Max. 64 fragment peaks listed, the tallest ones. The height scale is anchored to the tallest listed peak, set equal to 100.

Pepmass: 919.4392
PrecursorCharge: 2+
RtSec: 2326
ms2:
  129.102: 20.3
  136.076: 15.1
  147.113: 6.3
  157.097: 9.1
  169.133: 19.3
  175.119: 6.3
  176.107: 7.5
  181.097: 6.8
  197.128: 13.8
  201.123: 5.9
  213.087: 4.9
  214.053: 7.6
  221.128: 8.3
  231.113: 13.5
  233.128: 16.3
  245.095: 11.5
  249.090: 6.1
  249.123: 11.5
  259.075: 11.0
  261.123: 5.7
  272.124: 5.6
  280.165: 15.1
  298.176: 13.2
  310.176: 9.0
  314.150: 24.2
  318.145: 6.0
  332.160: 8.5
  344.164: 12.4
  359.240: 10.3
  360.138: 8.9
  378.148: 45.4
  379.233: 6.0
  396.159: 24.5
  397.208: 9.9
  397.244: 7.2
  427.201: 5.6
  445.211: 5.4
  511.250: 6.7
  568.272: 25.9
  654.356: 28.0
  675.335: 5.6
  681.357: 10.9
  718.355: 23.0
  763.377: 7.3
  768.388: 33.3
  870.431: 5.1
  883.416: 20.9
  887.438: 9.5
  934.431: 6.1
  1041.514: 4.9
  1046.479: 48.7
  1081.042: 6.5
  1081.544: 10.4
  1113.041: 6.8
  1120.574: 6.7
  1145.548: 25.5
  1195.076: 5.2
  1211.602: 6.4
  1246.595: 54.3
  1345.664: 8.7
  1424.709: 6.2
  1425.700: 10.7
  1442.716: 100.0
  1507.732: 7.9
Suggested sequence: FTM[Oxidation]PVTVYDSLGNSYK
Match confidence: 99%
Modified residues: oxidation on M3 | Theoretical neutral mass: 1836.8604 Da | Cleavages seen: 14 of 15 | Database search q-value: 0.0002 | Measured neutral mass: 1836.864 Da | Residues the ladder does not order: F1-T2
Ion assignments: 147.113 [y1+], 310.176 [y2+], 397.208 [y3+], 511.250 [y4+], 568.272 [y5+], 681.357 [y6+], 768.388 [y7+], 883.416 [y8+], 1046.479 [y9+], 1145.548 [y10+], 1246.595 [y11+], 1345.664 [y12+], 1442.716 [y13+], 249.123 [b2+], 396.159 [b3+], 129.102 [y1-H2O+], 1424.709 [y13-H2O+], 1425.700 [y13-NH3+], 231.113 [b2-H2O+], 332.160 [b3-CH4SO+], 378.148 [b3-H2O+], 221.128 [a2+], 887.438 [prec-CH4SO++], 169.133 [internal-PV-CO], 197.128 [internal-PV], 201.123 [internal-VT], 245.095 [internal-M[Oxidation]P], 249.090 [internal-TM[Oxidation]], 280.165 [internal-PVT-H2O], 298.176 [internal-PVT], 344.164 [internal-M[Oxidation]PV], 397.244 [internal-PVTV], 445.211 [internal-TM[Oxidation]PV], 675.335 [internal-PVTVYD], 136.076 [Y immonium]

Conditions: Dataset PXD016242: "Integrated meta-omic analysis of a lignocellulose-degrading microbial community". Sample conditions: organism: SEM1b microbial consortium (Ruminiclostridium thermocellum, Coprothermobacter proteolyticus, Methanothermobacter thermautotrophicus and others); material: cells from culture; medium: spruce cellulose medium; time: 23 h. Proteins were proteolysed with trypsin. Setup: Q Exactive, HCD.